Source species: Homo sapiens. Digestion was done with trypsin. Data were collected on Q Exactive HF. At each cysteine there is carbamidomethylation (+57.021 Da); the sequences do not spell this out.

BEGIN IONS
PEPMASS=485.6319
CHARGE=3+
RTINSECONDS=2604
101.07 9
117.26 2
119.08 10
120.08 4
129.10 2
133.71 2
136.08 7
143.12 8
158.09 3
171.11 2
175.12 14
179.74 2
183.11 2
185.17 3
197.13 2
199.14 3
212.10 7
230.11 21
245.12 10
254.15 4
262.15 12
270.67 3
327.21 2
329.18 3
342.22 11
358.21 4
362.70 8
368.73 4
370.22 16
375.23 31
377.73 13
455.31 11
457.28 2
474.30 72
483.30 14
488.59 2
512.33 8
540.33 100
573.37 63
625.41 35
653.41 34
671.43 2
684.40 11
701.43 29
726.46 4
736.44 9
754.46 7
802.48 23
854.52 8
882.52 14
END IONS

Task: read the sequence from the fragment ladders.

For precursor m/z 485.6319 and charge 3+: neutral mass 1453.874 Da.

y ions: C-terminus first, starting mass water plus a proton (19.018):
y1 175.12: +156.10 = R
y2 262.15: +87.03 = S
y3 375.23: +113.08 = L/I
y4 474.30: +99.07 = V
y5 573.37: +99.07 = V
y6 701.43: +128.06 = Q
y7 802.48: +101.05 = T
Taking the last y ion from MH+ leaves 652.40 = an unassigned stretch

b series, N-terminal end first, starting from the mass of a proton (1.007):
b(n) 370.22: +369.21 = an unassigned stretch
b(n) 483.30: +113.08 = L/I
b(n) 540.33: +57.03 = G
b(n) 653.41: +113.08 = L/I
b(n) 754.46: +101.05 = T
b(n) 882.52: +128.06 = Q

Result: <gap 369.21>LGLTQVVLSR, incomplete where a mass is shown. L = Leu or Ile.

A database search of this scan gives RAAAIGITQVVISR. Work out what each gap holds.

369.21 Da is RAAA, whose residues add up to 369.212.
Peptide mass: 1453.873 Da (calculated).

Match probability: 99%
Assigned peaks: 540.33 -> b6 | 474.30 -> y4 | 573.37 -> y5 | 625.41 -> a7 | 653.41 -> b7 | 375.23 -> y3 | 701.43 -> y6 | 802.48 -> y7 | 230.11 -> int(TQ) | 370.22 -> b4 | 175.12 -> y1 | 882.52 -> b9 | 483.30 -> b5 | 377.73 -> b8++ | 262.15 -> y2 | 684.40 -> y6-NH3 | 455.31 -> a5 | 342.22 -> y6-H2O++ | 245.12 -> y2-NH3 | 101.07 -> Q immonium | 736.44 -> b8-H2O | 143.12 -> int(IG-CO) | 512.33 -> a6 | 854.52 -> a9 | 754.46 -> b8 | 212.10 -> int(TQ-H2O) | 368.73 -> b8-H2O++ | 358.21 -> y3-NH3 | 726.46 -> a8 | 270.67 -> b6++ | 199.14 -> int(VV) | 329.18 -> int(TQV) | 158.09 -> y1-NH3 | 457.28 -> y4-NH3 | 171.11 -> int(IG) | 327.21 -> b7++